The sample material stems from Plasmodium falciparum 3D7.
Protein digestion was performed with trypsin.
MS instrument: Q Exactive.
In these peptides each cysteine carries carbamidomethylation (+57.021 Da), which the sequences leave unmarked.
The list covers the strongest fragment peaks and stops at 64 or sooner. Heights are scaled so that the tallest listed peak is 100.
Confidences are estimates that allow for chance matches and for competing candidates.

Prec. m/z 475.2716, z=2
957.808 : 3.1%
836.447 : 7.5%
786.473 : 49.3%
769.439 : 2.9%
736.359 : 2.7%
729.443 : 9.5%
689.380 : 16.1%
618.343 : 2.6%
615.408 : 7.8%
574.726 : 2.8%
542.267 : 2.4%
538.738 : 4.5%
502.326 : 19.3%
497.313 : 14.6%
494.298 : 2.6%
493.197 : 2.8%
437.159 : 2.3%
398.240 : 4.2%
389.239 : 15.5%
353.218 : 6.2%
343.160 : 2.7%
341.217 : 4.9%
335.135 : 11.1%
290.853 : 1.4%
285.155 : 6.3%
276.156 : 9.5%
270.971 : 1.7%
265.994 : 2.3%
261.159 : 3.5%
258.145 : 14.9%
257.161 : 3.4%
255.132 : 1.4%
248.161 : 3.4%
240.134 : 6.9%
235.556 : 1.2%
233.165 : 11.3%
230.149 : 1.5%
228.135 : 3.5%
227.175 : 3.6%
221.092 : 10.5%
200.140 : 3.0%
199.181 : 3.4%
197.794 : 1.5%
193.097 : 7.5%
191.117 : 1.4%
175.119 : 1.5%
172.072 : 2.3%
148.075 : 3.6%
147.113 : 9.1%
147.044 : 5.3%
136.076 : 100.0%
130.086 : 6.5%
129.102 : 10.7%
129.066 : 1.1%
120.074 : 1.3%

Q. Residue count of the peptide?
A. Residue count: 8.

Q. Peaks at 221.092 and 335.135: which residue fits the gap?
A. With a residue mass of 114.043, asparagine (N) matches the gap of 114.043.

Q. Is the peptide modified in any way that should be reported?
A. No.

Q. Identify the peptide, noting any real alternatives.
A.
1) YGNILLEK (confident)

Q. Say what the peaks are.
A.
| m/z | ion |
|---|---|
| 129.102 | y1-H2O |
| 130.086 | y1-NH3 |
| 136.076 | imm. Y |
| 147.113 | y1 |
| 172.072 | int(GN) |
| 193.097 | a2 |
| 199.181 | int(IL-CO) |
| 200.140 | int(NI-CO) |
| 221.092 | b2 |
| 227.175 | int(IL) |
| 228.135 | int(NI) |
| 258.145 | y2-H2O |
| 276.156 | y2 |
| 285.155 | int(GNI) |
| 335.135 | b3 |
| 341.217 | int(NIL) |
| 389.239 | y3 |
| 398.240 | int(GNIL) |
| 502.326 | y4 |
| 615.408 | y5 |
| 769.439 | y7-NH3 |
| 786.473 | y7 |

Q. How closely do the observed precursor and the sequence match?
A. The theoretical value, m/z 475.2713, yields a relative error of +0.6 ppm.

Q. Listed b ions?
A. b2 and b3.